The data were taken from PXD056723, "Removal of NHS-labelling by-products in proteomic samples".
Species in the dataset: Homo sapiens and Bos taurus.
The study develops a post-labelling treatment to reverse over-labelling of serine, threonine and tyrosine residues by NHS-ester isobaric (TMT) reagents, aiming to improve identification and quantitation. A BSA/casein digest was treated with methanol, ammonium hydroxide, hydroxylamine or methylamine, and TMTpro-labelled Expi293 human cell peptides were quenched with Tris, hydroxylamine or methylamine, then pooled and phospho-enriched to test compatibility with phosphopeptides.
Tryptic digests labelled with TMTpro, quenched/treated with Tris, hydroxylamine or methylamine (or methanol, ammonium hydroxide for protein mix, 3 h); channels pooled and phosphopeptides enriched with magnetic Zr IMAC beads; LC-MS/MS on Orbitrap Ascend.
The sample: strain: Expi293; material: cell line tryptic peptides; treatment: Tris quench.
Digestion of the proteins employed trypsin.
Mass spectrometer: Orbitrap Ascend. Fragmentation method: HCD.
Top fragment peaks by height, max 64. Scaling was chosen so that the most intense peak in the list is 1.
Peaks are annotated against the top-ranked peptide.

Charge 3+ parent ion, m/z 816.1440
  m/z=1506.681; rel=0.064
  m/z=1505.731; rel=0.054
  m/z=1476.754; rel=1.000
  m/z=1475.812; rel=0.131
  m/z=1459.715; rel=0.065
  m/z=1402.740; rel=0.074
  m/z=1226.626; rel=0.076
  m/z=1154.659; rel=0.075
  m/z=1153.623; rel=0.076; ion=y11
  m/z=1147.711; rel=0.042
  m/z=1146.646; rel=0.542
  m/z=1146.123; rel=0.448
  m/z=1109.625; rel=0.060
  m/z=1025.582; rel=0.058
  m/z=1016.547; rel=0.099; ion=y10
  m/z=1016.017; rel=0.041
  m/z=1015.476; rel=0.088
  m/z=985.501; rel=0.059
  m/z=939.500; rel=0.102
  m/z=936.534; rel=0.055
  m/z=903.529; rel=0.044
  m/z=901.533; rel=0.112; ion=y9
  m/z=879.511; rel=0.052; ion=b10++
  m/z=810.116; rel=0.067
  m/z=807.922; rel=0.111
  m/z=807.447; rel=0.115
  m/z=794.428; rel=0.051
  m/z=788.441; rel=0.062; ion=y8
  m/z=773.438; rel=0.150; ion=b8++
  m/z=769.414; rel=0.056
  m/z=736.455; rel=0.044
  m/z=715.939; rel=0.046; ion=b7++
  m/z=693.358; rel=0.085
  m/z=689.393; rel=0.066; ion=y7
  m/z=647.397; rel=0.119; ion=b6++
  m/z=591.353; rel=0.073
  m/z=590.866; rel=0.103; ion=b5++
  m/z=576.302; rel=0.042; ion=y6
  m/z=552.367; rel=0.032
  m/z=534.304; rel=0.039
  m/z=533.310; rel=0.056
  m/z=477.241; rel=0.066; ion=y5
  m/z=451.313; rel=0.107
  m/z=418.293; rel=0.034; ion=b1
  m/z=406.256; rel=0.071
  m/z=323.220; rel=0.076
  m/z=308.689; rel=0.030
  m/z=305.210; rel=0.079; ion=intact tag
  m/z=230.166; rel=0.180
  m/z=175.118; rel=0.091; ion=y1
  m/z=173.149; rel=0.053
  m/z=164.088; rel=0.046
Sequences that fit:
1. (tmtpro)-LDK(tmtpro)SQIHDIVLVGGSTR	99%
Modifications: a TMTpro tag on the N-terminus and a TMTpro tag on K3
Chemical formula: C95[13C]14H186N26[15N]4O32
Monoisotopic mass: 2445.4201 Da
Error: -4.0 ppm
Intensity explained: 22%
Bond coverage: 10 of 16
Precursor neutral mass: 2445.410 Da